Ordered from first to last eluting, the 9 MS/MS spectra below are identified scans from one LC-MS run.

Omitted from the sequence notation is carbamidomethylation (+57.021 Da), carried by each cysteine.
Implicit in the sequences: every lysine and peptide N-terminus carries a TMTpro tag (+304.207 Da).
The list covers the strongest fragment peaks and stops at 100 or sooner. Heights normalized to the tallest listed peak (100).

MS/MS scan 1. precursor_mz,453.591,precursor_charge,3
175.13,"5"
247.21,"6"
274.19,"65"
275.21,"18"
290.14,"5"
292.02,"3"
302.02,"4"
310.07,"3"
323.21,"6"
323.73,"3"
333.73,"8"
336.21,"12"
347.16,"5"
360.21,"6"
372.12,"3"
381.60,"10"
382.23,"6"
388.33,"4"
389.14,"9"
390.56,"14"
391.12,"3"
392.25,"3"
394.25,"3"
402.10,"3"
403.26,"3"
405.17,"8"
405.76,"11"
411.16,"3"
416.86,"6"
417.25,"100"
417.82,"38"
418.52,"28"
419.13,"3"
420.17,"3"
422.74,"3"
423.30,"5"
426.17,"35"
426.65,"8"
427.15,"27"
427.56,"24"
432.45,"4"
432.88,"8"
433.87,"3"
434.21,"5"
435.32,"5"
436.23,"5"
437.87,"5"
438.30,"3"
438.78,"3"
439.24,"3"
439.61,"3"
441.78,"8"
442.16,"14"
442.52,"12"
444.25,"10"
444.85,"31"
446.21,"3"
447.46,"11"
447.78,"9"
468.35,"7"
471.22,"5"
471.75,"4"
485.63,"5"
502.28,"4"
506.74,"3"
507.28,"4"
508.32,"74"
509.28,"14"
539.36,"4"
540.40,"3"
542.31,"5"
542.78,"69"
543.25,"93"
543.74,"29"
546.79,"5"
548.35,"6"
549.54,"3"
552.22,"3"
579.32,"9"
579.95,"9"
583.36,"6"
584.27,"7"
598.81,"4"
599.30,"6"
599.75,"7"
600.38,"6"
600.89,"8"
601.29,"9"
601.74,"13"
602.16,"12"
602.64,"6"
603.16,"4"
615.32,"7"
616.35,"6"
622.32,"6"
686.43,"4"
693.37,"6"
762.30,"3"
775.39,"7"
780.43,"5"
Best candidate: DAMASAGK, probability 90%
Formula: C45[13C]14H101N11[15N]4O18S
Share of listed intensity explained: 25%
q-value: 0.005
From protein: DNA-directed RNA polymerase subunit alpha (rpoA, A0A291QDG2)
Organism: Streptomyces formicae
Order not shown by the fragments: A2-M3, G7-K8
Fragment ions: 333.73 y4^2, 390.56 b5^2, 417.25 b6-H2O^2, 420.17 b1, 426.17 b6^2, 447.78 precursor-H2O^3, 508.32 y2, 509.28 y2 13C, 579.32 y3, 622.32 b3, 693.37 b4, 780.43 b5

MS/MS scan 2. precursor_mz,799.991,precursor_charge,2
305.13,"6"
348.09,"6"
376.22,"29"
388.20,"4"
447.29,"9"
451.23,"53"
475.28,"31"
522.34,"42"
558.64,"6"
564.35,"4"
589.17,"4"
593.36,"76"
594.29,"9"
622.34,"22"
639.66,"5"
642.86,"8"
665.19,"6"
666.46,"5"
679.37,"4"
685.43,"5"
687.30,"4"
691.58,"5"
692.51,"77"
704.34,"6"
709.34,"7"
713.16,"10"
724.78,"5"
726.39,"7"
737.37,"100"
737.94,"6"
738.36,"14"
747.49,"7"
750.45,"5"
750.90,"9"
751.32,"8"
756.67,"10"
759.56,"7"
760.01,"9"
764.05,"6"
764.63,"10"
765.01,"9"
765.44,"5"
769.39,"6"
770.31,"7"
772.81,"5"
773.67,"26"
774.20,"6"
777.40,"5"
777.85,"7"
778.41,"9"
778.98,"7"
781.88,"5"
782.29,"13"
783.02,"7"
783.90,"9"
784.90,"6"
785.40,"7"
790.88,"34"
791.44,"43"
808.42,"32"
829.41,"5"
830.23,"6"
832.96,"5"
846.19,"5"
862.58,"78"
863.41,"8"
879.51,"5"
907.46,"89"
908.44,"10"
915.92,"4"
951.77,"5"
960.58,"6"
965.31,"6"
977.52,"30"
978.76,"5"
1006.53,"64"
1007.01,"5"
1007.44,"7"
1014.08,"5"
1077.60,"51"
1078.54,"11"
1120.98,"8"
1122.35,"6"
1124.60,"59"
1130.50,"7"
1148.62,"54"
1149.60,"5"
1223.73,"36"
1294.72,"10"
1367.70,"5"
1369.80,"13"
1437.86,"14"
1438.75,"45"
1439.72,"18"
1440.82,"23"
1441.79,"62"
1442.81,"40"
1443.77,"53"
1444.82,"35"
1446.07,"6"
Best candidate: AVFDAVVAAK, probability 99%
Formula: C62[13C]14H125N13[15N]4O19
Share of listed intensity explained: 57%
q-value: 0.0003
From protein: Ribosomal RNA small subunit methyltransferase I (rsmI, A0A291Q9S1)
Organism: Streptomyces formicae
Order not shown by the fragments: none
Fragment ions: 376.22 b1, 447.29 a2, 451.23 y1, 475.28 b2, 522.34 y2, 593.36 y3, 622.34 b3, 692.51 y4, 709.34 a4, 737.37 b4, 790.88 precursor-H2O^2, 808.42 b5, 862.58 y6, 863.41 y6 13C, 879.51 a6, 907.46 b6, 908.44 b6 13C, 960.58 y7-NH3, 977.52 y7, 1006.53 b7, 1077.60 b8, 1078.54 b8 13C, 1124.60 y8, 1148.62 b9, 1149.60 b9 13C, 1223.73 y9

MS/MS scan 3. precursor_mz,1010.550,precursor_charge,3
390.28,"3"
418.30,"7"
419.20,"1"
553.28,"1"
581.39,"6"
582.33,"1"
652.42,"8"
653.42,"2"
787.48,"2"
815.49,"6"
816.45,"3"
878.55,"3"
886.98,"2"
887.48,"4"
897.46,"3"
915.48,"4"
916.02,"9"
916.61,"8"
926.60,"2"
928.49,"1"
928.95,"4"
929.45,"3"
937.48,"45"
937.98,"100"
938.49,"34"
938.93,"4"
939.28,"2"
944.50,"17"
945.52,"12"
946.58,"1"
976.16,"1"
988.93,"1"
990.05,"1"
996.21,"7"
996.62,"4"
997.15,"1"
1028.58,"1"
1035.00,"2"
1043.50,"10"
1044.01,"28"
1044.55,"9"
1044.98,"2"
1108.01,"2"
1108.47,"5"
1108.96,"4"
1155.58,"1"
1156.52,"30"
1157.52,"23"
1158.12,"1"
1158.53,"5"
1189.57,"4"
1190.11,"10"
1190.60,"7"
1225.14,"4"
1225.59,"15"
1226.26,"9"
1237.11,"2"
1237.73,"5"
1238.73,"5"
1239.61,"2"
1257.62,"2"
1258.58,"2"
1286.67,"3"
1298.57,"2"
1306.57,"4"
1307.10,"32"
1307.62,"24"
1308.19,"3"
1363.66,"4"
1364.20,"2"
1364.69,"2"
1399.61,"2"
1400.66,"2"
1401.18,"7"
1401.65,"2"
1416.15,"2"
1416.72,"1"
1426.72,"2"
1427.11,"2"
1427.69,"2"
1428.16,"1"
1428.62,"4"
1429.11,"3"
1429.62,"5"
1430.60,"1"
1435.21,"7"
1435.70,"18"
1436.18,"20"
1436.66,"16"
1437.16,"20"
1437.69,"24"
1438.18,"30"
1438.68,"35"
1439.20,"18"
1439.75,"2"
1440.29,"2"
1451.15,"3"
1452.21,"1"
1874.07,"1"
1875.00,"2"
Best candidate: LYAYEPDTPGAGPRPLTPLSAVGGGLR, probability 99%
Formula: C131[13C]7H218N34[15N]2O40
Share of listed intensity explained: 33%
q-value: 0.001
From protein: Putative acyl-peptide hydrolase (KY5_6825, A0A291QK62)
Organism: Streptomyces formicae
Order not shown by the fragments: P6-D7, P9-R14, P15-R27
Fragment ions: 390.28 a1, 418.30 b1, 419.20 b1 13C, 581.39 b2, 582.33 b2 13C, 652.42 b3, 653.42 b3 13C, 815.49 b4, 816.45 b4 13C, 886.98 y19^2, 937.98 y20^2, 944.50 b5, 1043.50 y22^2 or b17-H2O^2, 1156.52 b7, 1190.11 y24^2, 1225.59 y25^2, 1237.73 y13, 1238.73 y13 13C, 1257.62 b8, 1258.58 b8 13C, 1307.10 y26^2, 1874.07 y20, 1875.00 y20 13C

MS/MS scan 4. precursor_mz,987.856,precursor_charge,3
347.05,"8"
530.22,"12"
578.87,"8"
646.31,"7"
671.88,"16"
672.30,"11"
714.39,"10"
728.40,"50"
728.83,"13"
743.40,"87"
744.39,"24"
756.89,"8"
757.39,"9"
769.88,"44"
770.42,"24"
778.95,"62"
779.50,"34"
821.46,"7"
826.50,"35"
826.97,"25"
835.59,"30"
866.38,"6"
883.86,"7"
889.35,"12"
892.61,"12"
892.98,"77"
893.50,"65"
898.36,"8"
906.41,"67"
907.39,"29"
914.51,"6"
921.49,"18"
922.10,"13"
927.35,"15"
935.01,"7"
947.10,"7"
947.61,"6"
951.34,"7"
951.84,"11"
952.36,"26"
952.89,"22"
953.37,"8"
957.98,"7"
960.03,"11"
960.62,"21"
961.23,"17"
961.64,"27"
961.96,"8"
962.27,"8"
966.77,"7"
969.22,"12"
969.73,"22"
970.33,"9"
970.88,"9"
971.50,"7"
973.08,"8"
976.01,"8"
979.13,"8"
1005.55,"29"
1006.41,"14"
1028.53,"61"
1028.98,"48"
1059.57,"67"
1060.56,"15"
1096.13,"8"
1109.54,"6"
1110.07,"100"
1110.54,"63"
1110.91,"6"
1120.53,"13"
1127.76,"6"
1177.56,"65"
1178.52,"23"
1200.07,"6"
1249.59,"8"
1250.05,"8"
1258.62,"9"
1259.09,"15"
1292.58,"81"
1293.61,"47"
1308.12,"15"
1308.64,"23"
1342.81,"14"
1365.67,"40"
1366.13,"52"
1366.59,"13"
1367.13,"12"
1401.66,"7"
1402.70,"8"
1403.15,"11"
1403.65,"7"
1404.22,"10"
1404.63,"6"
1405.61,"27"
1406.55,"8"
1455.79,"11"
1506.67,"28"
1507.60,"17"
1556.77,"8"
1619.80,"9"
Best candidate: ERVEAVAPWLTIDGDVYPTVVDGR, probability 99%
Formula: C127[13C]7H210N32[15N]2O41
Share of listed intensity explained: 61%
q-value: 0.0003
From protein: UPF0182 protein KY5_5326 (KY5_5326, A0A291QFT9)
Organism: Streptomyces formicae
Order not shown by the fragments: E1-A7, T19-V20, G23-R24
Fragment ions: 347.05 y3, 530.22 b7^2, 578.87 b8^2, 646.31 y6, 671.88 b9^2, 728.40 b10^2, 743.40 y7, 744.39 y7 13C, 778.95 b11^2, 826.50 b12-H2O^2, 835.59 b12^2, 883.86 b13-H2O^2, 889.35 b5 or y8-NH3, 892.98 b13^2, 906.41 y8, 907.39 y8 13C, 921.49 b14^2, 952.36 y17^2, 979.13 b15^2, 1005.55 y9, 1006.41 y9 13C, 1028.53 b16^2, 1059.57 b7, 1060.56 b7 13C, 1110.07 b17^2, 1120.53 y10, 1177.56 y11, 1178.52 y11 13C, 1200.07 b19-H2O^2, 1249.59 b20-H2O^2, 1259.09 b20^2, 1292.58 y12, 1293.61 y12 13C, 1308.64 b21^2, 1342.81 b9, 1366.13 b22^2, 1405.61 y13, 1406.55 y13 13C, 1455.79 b10, 1506.67 y14, 1507.60 y14 13C, 1556.77 b11, 1619.80 y15

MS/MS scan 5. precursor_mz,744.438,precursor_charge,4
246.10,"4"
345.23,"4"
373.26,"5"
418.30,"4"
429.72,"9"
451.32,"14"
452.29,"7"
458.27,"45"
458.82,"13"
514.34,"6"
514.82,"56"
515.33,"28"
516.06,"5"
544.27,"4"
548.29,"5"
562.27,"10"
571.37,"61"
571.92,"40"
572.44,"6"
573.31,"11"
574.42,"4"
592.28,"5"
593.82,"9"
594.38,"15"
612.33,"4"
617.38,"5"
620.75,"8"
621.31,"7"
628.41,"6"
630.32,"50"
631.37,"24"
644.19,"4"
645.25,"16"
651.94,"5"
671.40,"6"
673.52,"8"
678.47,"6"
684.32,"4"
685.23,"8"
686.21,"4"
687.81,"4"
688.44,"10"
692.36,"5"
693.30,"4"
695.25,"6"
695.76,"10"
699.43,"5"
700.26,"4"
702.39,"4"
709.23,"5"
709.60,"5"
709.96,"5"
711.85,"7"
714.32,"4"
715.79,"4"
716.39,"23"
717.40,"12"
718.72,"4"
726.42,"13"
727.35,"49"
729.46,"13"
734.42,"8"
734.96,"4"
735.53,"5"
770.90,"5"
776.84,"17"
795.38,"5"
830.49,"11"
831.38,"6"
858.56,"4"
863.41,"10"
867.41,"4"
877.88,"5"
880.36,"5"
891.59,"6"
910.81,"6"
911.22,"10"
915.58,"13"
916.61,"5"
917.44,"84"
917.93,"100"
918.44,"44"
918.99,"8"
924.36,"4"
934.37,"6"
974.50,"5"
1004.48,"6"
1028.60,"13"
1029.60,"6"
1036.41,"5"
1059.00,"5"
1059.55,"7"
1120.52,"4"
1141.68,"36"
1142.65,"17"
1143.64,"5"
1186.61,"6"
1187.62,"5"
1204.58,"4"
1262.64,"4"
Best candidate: IAQQIGLLPQTPVAPEAITVGDLVAR, probability 99%
Formula: C128[13C]7H229N33[15N]2O39
Share of listed intensity explained: 46%
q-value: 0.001
From protein: ABC-type Fe3+-siderophore transport system, ATPase component (KY5_3633, A0A291QAD3)
Organism: Streptomyces formicae
Order not shown by the fragments: A2-Q3, Q4-I5, P9-T11, P12-A14, P15-I18, A25-R26
Fragment ions: 246.10 y2, 345.23 y3, 418.30 b1, 429.72 b5^2, 458.27 y4, 514.82 b7^2, 571.37 b8^2, 573.31 y5, 574.42 y5 13C, 612.33 y6-H2O, 617.38 b3, 620.75 y12^2, 630.32 y6, 631.37 y6 13C, 727.35 b4-H2O, 729.46 y7, 734.42 b11^2, 830.49 y8, 831.38 y8 13C, 858.56 b5, 915.58 b6, 917.93 y18^2, 1028.60 b7, 1029.60 b7 13C, 1141.68 b8, 1142.65 b8 13C

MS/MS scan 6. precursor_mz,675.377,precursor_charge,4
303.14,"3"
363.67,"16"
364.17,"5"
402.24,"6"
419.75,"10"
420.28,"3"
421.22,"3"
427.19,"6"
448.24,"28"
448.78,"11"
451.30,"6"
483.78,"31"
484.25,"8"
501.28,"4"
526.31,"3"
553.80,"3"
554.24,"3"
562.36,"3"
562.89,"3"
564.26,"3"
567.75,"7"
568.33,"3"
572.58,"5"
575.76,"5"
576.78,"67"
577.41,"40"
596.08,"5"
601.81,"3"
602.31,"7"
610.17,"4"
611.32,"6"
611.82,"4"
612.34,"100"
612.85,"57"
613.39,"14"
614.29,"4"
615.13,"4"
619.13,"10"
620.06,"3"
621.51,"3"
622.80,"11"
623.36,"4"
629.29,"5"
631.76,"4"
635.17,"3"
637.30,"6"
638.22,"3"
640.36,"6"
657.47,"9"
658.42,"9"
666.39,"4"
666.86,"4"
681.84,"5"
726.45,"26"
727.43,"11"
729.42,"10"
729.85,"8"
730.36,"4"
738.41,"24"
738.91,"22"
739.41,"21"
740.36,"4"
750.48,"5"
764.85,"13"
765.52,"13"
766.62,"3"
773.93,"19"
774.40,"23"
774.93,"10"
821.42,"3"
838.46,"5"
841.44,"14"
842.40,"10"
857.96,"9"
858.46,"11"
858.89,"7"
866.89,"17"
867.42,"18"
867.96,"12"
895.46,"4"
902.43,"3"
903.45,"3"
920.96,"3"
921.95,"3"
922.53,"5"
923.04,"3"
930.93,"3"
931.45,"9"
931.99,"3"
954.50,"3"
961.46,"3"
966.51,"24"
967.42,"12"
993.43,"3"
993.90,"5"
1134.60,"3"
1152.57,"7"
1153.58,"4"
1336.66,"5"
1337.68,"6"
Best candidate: YAAEVGAWALPLPTIDPQVVQR, probability 99%
Formula: C119[13C]7H197N29[15N]2O34
Share of listed intensity explained: 49%
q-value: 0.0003
From protein: Putative membrane protein (KY5_7092c, A0A291QJW4)
Organism: Streptomyces formicae
Order not shown by the fragments: Y1-V5, W8-A9, P11-T14, Q21-R22
Fragment ions: 303.14 y2, 363.67 y6^2, 402.24 y3, 419.75 b5^2, 448.24 b6^2, 483.78 b7^2, 484.25 y4-NH3, 501.28 y4, 576.78 y10^2 or b8^2, 611.32 y5-H2O, 612.34 y5-NH3 or b9^2, 629.29 y5, 681.84 y12^2, 726.45 y6, 727.43 y6 13C, 729.42 y13-H2O^2, 738.41 y13^2, 764.85 b12-H2O^2 or y14-H2O^2, 773.93 y14^2 or b12^2, 838.46 b5, 841.44 y7, 857.96 y15-H2O^2, 866.89 y15^2, 895.46 b6, 931.45 y17^2, 954.50 y8, 966.51 b7, 967.42 b7 13C, 1336.66 b10, 1337.68 b10 13C

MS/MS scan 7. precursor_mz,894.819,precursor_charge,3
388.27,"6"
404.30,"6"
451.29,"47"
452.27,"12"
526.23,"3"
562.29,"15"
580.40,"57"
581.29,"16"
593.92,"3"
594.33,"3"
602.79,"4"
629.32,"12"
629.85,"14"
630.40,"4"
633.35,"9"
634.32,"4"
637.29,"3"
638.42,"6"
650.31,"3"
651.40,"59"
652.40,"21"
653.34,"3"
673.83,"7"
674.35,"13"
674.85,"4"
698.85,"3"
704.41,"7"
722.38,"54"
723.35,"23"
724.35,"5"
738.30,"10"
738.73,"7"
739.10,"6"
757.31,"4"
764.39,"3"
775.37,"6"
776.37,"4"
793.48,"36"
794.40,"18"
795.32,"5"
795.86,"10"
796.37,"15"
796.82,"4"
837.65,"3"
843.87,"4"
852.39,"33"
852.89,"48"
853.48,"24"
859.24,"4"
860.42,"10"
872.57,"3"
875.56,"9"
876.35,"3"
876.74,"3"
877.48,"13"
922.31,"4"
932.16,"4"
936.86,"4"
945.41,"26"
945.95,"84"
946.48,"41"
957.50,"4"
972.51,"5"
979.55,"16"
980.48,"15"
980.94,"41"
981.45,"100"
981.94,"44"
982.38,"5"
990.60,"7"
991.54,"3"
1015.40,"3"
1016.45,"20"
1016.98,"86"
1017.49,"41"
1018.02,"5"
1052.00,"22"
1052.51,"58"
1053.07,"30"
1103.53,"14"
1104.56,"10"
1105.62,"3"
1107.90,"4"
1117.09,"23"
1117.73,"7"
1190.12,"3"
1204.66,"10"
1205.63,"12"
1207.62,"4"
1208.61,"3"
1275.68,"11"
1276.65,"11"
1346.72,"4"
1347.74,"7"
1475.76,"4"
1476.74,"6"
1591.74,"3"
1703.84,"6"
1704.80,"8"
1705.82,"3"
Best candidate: VTEGALDLTAAEDLWAAAEK, probability 99%
Formula: C107[13C]14H194N24[15N]4O39
Share of listed intensity explained: 59%
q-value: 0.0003
From protein: OmpR/PhoB-type domain-containing protein (KY5_3514, A0A291QA76)
Organism: Streptomyces formicae
Order not shown by the fragments: T2-L6
Fragment ions: 404.30 b1, 451.29 y1, 452.27 y1 13C, 562.29 y2-H2O, 580.40 y2, 581.29 y2 13C, 629.32 b10-H2O^2, 633.35 y3-H2O, 638.42 b10^2, 651.40 y3, 652.40 y3 13C, 673.83 b11^2, 722.38 y4, 723.35 y4 13C, 738.30 b12^2, 775.37 y5-H2O, 776.37 y5-H2O 13C, 793.48 y5, 794.40 y5 13C, 796.37 b13^2, 852.89 b14^2, 875.56 b6, 945.95 b15^2, 979.55 y6, 981.45 b16^2, 990.60 b7, 991.54 b7 13C, 1016.98 b17^2, 1052.51 b18^2, 1103.53 b8, 1104.56 b8 13C, 1204.66 b9, 1207.62 y8, 1208.61 y8 13C, 1275.68 b10, 1346.72 b11, 1475.76 b12, 1703.84 b14

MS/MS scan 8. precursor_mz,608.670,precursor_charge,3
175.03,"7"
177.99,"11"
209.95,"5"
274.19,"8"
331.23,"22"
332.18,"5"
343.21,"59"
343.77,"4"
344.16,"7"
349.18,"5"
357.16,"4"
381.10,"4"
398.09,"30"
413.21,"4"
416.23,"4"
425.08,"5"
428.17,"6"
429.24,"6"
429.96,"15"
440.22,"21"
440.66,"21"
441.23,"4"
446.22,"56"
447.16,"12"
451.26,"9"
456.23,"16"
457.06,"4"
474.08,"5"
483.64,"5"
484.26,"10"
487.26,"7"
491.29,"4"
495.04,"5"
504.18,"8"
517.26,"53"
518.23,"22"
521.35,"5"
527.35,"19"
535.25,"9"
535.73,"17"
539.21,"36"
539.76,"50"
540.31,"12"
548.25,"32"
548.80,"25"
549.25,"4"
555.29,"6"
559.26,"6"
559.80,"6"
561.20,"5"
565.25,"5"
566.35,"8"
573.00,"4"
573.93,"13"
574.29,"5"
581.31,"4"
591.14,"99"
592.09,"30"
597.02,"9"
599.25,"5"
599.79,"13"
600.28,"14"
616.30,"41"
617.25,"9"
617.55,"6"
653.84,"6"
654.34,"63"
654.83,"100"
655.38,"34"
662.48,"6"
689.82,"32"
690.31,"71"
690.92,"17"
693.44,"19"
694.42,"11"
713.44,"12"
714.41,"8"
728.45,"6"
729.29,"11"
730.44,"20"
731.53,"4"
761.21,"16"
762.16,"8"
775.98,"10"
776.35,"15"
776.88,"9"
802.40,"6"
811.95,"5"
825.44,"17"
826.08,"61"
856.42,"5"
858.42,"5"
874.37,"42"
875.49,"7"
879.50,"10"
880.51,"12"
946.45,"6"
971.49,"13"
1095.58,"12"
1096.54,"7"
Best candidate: FGALWSELVADGVR, probability 90%
Formula: C78[13C]7H131N19[15N]2O23
Share of listed intensity explained: 35%
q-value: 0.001
From protein: Sulfotransferase (KY5_0676, A0A291Q2K0)
Organism: Streptomyces formicae
Order not shown by the fragments: F1-L4
Fragment ions: 175.03 y1, 274.19 y2, 331.23 y3, 429.96 y8^2, 446.22 y4, 447.16 y4 13C, 491.29 b2-H2O, 517.26 y5, 518.23 y5 13C, 539.21 b7-H2O^2, 548.25 b7^2, 566.35 y10^2, 616.30 y6, 617.25 y6 13C, 654.83 b9^2, 690.31 b10^2, 693.44 b4, 729.29 y7, 775.98 b12^2, 825.44 b13^2, 858.42 y8, 879.50 b5, 1095.58 b7, 1096.54 b7 13C

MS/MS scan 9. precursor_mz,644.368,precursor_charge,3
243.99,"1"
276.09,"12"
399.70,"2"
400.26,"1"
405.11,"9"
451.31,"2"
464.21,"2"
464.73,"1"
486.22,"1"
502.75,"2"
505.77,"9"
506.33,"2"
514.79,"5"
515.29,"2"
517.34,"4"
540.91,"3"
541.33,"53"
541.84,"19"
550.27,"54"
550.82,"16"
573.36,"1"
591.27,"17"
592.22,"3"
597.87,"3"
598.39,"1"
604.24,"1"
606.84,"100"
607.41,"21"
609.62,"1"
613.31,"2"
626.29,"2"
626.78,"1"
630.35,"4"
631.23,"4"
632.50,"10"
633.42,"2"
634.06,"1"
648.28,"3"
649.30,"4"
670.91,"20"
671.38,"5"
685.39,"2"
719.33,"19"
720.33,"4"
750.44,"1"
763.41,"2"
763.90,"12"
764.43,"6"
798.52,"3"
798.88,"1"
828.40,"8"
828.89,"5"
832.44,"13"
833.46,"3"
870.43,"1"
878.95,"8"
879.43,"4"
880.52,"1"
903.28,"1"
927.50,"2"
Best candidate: LVPAIETALAGWETR, probability 90%
Formula: C82[13C]7H144N20[15N]2O25
Share of listed intensity explained: 73%
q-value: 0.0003
From protein: GTPase Der (der, A0A291Q5A9)
Organism: Streptomyces formicae
Order not shown by the fragments: L1-V2, P3-I5
Fragment ions: 276.09 y2, 405.11 y3, 505.77 b7-H2O^2, 514.79 b7^2, 517.34 b2, 541.33 b8-H2O^2, 550.27 b8^2, 591.27 y4, 592.22 y4 13C, 597.87 b9-H2O^2, 606.84 b9^2, 630.35 y5-H2O, 648.28 y5, 670.91 b11^2, 719.33 y6, 720.33 y6 13C, 763.90 b12^2, 798.52 b5, 828.40 b13^2, 832.44 y7, 833.46 y7 13C, 878.95 b14^2, 927.50 b6

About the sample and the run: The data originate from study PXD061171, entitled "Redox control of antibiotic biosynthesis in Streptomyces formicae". The sample is from Streptomyces formicae. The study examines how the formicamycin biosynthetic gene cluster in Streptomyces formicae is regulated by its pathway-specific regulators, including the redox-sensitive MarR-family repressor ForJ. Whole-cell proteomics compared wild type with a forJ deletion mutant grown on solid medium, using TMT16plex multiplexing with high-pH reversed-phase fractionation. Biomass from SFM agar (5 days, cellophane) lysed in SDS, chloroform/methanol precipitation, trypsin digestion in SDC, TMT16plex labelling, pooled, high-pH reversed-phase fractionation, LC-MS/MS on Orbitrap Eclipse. The sample: material: whole-cell biomass; medium: SFM agar; time: 5 days growth. Proteolysis was carried out with trypsin. Mass spectrometer Orbitrap Eclipse, fragmentation CID. Fragment masses are of low resolution, good to about 0.5 m/z.